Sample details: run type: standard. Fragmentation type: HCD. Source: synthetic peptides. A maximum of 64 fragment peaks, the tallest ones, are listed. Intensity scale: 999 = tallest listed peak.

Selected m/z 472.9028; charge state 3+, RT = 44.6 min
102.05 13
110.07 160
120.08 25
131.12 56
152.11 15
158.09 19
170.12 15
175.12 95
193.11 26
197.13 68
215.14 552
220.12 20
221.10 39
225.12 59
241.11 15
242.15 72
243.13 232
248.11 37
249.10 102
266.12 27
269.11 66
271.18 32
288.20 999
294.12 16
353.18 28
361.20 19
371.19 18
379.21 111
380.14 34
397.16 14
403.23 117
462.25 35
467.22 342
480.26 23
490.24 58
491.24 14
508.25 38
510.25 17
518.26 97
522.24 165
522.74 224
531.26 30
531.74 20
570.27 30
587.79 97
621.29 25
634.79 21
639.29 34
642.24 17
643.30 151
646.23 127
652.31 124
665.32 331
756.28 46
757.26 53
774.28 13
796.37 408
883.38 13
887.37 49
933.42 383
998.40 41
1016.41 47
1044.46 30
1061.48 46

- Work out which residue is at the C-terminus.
  Arginine, symbol R.

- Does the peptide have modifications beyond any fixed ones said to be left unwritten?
  No, nothing to report.

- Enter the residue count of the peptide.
  11 residues in total.

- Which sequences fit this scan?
  LEIQHMFDDLR
Confidence: high

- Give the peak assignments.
  E immonium = 102.05 | H immonium = 110.07 | F immonium = 120.08 | y1-17 = 158.09 | y1 = 175.12 | a2 = 215.14 | b2-18 = 225.12 | int(HM-28) = 241.11 | int(IQ) = 242.15 | b2 = 243.13 | int(QH) = 266.12 | int(HM) = 269.11 | y2-17 = 271.18 | y2 = 288.20 | int(EIQ-18) = 353.18 | int(EIQ) = 371.19 | int(IQH) = 379.21 | int(QHM) = 397.16 | y3 = 403.23 | y7^2 = 467.22 | int(EIQH) = 508.25 | int(IQHM) = 510.25 | y4 = 518.26 | y8-18^2 = 522.24 | y8-17^2 = 522.74 | y9^2 = 587.79 | y10-18^2 = 643.30 | y10^2 = 652.31 | y5 = 665.32 | y6 = 796.37 | y7 = 933.42 | y8-17 = 1044.46 | y8 = 1061.48

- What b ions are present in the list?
  b2.

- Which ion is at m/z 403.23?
  At m/z 403.23: y3, corresponding to the last 3 residues (DLR), charge 1+.

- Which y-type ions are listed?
  y1, y2, y3, y4, y5, y6, y7, y8, y9 and y10.